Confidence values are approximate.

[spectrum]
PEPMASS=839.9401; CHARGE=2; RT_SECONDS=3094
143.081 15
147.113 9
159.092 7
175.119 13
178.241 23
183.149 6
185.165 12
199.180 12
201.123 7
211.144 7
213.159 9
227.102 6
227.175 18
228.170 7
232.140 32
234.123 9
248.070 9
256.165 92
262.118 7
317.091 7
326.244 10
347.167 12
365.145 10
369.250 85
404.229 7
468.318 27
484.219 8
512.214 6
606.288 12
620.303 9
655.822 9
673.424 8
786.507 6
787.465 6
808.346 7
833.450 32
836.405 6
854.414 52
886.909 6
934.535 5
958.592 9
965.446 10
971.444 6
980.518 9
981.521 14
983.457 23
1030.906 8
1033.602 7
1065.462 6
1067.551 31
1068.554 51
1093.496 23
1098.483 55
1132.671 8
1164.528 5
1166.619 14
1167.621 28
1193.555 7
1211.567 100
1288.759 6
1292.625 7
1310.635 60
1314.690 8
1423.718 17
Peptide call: [+43.0058]-VLLVIDEPHTDWAK, 90%
Elemental formula: C77H119N19O23
Precursor error: -4.2 ppm
Share of listed intensity explained: 60%
Bonds covered: 10 of 13
Precursor neutral mass: 1677.866 Da
Residues the ladder does not order: P8-H9, T10-D11, W12-A13
Annotated peaks:
  1211.567 y(10)+
  256.165 b(2)+
  369.250 b(3)+
  1310.635 y(11)+
  1098.483 y(9)+
  854.414 y(7)+
  468.318 b(4)+
  983.457 y(8)+
  227.175 int LL
  1423.718 y(12)+
  143.081 b(1)+
  606.288 y(10)++
  199.180 int LL-CO
  185.165 int LV-CO
  326.244 int LLV
  965.446 y(8)-H2O+
  147.113 y(1)+
  655.822 y(11)++
  213.159 int LV
  620.303 y(5)+
  1193.555 y(10)-H2O+
  201.123 y(2)-NH3+
  404.229 y(3)+
  159.092 W immonium
  1292.625 y(11)-H2O+
  228.170 a(2)+
  227.102 int EP
  836.405 y(7)-H2O+

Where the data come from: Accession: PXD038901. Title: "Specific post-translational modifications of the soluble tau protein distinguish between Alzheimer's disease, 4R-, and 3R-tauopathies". The sample under study is from Homo sapiens. Sample details: material: post mortem brain cortex. Enzymatic digestion was performed using trypsin. The fragmentation method was HCD, and the measurements were made on Orbitrap Fusion Lumos.